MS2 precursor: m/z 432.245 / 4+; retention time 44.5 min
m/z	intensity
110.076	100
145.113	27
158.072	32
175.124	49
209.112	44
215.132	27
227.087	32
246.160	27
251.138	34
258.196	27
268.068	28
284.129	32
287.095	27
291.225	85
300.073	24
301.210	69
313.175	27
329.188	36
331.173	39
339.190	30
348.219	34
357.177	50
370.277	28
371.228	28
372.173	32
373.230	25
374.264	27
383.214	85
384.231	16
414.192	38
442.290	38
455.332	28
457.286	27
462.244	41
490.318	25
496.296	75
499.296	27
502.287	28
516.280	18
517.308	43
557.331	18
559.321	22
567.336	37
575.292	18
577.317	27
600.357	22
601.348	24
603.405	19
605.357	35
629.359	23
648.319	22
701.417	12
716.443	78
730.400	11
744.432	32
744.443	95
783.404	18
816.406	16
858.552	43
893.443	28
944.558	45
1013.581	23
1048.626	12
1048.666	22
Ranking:
* [iTRAQ4plex]-TK[iTRAQ4plex]PELSSQALHAR 99%
Modifications: an iTRAQ 4-plex tag on the N-terminus and an iTRAQ 4-plex tag on K2
Molecular formula: C69[13C]6H128N22[15N]2O22
Cleavages seen: 6 of 12
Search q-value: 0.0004
Protein: Ribosomal RNA small subunit methyltransferase G (rsmG, A0A2W1K1G1)
Residues: 2-14
Species: Acidithiobacillus ferrooxidans
Residues whose order the peaks leave open: K2-E4, L5-S6, S7-Q8, H11-R13
Ion assignments:
| m/z | ion |
|---|---|
| 246.160 | b1 |
| 383.214 | y3 |
| 496.296 | y4 |
| 567.336 | y5 |
| 744.443 | b4 |
| 944.558 | b6 |
| 1013.581 | b7-H2O |

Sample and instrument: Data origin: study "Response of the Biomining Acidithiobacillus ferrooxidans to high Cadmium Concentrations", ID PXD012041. Taxon: Acidithiobacillus ferrooxidans ATCC 53993. Conditions of this sample: strain: ATCC 53993; material: cells; itraq mix: control (114), adapted to 100 mM CdSO4 (115), 60 min shock in 75 mM CdSO4 (116). Protease for the digest: trypsin. Spectra from TripleTOF 5600.